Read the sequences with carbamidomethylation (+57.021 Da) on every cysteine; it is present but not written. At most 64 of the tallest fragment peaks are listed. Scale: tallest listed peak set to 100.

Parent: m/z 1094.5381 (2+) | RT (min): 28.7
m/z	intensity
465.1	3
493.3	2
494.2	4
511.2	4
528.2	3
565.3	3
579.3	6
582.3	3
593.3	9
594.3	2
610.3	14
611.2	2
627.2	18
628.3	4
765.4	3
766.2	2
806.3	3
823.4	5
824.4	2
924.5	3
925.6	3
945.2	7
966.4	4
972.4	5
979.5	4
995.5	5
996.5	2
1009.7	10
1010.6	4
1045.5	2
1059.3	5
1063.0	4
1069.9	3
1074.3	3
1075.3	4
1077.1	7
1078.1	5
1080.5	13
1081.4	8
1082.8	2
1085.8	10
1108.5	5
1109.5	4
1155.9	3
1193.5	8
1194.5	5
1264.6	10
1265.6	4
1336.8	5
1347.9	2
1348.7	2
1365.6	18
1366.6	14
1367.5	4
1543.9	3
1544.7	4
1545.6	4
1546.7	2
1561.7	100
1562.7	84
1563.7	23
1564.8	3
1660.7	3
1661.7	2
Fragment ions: 465.1 y5, 511.2 b5-NH3, 528.2 b5, 579.3 y7, 610.3 b6-NH3, 611.2 b6-NH3 M+1, 627.2 b6, 628.3 b6 M+1, 765.4 y8, 766.2 y8 M+1, 806.3 b8-NH3, 823.4 b8, 824.4 b8 M+1, 924.5 b9, 966.4 y10, 995.5 b10, 996.5 b10 M+1, 1009.7 y20++, 1080.5 y11, 1081.4 y11 M+1, 1085.8 parent-H2O++, 1108.5 b11, 1109.5 b11 M+1, 1193.5 y12, 1194.5 y12 M+1, 1264.6 y13, 1265.6 y13 M+1, 1348.7 y14-NH3, 1365.6 y14, 1366.6 y14 M+1, 1544.7 y16-NH3, 1545.6 y16-NH3 M+1, 1561.7 y16, 1562.7 y16 M+1, 1660.7 y17, 1661.7 y17 M+1
Ranked matches:
#1 AVENNVPVTAINNSWGGSSSGK | 0.99
Mods: none; Precursor mass error: +2.8 ppm; Matched intensity: 76%; Bonds covered: 11 of 21; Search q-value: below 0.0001; From protein: Uncharacterized protein (B2M23_13860, A0AAC9W447); Protein's organism: Eubacterium limosum; Measured neutral mass: 2187.062 Da; Order not shown by the fragments: A1-V2, E3-N5, P7-V8, N13-S14, S18-K22

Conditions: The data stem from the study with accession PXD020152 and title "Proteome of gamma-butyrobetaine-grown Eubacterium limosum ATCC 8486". Species of origin: Eubacterium limosum. The sample: strain: ATCC 8486; genome: CP019962.1; material: cells; treatment: gamma-butyrobetaine as growth substrate; dose: 50 mM; medium: defined anaerobic low salt medium. Proteolysis was carried out with trypsin. These spectra were measured on Orbitrap Fusion. Fragment masses are of low resolution, good to about 0.5 m/z.